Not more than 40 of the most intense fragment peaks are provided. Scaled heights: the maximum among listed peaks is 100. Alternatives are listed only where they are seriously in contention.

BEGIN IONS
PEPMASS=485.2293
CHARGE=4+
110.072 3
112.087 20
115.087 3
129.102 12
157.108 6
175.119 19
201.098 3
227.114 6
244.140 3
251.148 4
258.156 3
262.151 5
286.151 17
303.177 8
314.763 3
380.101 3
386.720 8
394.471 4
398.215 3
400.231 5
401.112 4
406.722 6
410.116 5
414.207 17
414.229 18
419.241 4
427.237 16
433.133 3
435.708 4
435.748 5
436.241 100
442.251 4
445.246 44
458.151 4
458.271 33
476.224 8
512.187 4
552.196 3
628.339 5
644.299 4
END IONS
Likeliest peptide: no reliable match
Observed mass: 1936.888 Da

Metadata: Sample origin: Homo sapiens. Conditions of this sample: material: cultured cells (cell line). Tandem mass spectra were obtained on Q Exactive HF.